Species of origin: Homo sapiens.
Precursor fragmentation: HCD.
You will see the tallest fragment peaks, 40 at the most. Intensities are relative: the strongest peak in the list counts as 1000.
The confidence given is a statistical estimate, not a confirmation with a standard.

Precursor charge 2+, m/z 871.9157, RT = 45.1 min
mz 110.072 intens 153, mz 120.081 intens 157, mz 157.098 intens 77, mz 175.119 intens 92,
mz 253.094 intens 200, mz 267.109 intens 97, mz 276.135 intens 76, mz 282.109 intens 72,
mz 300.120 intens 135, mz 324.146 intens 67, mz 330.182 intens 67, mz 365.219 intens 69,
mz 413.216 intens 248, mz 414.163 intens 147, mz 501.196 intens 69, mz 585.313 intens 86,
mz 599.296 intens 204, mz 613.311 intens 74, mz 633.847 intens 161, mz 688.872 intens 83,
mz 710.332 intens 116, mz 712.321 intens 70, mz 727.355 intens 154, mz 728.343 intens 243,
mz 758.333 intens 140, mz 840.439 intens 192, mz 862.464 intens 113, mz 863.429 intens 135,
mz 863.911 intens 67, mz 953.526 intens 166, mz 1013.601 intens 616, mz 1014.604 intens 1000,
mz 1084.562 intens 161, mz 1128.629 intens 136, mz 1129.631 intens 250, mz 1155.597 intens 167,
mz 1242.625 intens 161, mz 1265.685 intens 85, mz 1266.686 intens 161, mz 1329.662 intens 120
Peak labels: y3 = 413.216; y4 = 599.296; y5 = 727.355; y6 = 840.439; y7 = 953.526; y8 = 1084.562; y9 = 1155.597; y10 = 1242.625; y11 = 1329.662; b3 = 300.120; b4 = 414.163; b5 = 501.196; y5-17 = 710.332; y10-17^2 = 613.311; b3-18 = 282.109; a2 = 157.098; imm H = 110.072
Match: PSDNSSAMLLQWHEK
Match confidence: 0.99
Not ruled out: none close
PTMs: none
Formula: C75H115N21O25S
Calculated monoisotopic mass: 1741.8094 Da
Explained intensity: 37%
Bonds covered: 10 of 14
Protein: Actin-related protein 2/3 complex subunit 5 (ARPC5, O15511)
Organism: Homo sapiens
Order not fixed by the main ion series: P1-D3, H13-K15